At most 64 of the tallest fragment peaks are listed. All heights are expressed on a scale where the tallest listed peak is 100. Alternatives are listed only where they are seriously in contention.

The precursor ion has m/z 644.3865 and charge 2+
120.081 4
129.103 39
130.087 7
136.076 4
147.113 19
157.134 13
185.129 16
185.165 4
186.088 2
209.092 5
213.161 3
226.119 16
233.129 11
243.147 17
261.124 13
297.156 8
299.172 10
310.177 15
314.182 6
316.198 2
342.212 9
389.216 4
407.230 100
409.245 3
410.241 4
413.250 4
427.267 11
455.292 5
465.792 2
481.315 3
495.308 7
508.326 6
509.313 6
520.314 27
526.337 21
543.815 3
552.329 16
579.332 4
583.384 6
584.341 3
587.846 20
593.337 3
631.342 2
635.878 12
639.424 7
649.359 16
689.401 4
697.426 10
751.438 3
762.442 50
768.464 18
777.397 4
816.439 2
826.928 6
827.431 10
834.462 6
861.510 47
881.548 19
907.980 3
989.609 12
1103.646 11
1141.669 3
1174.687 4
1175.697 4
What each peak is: y1 (147.113) | y2 (310.177) | y3 (407.230) | y4 (520.314) | y5 (649.359) | y6 (762.442) | y7 (861.510) | y8 (989.609) | y8(2+) (495.308) | b3 (299.172) | b4 (427.267) | b5 (526.337) | b6 (639.424) | b7 (768.464) | b8 (881.548) | b10 (1141.669) | y1-H2O (129.103) | y1-NH3 (130.087) | y5-H2O (631.342) | b4-NH3 (410.241) | b5-H2O (508.326) | b5-NH3 (509.313) | b7-NH3 (751.438) | precursor-NH3(2+) (635.878) | int(VL-CO) (185.165) | int(VL) (213.161) | int(PY-CO) (233.129) | int(PY) (261.124) | immonium Y (136.076)
Potential peptides:
* VQAKVLEIPYK, probability 0.98
Modifications: none; Monoisotopic mass: 1286.7598 Da; Intensity explained: 68%; Backbone bonds with an ion: 8 of 10; Precursor neutral mass: 1286.758 Da; Order not shown by the fragments: V1-A3

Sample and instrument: Biological source: Homo sapiens. Tandem mass spectra were obtained by HCD.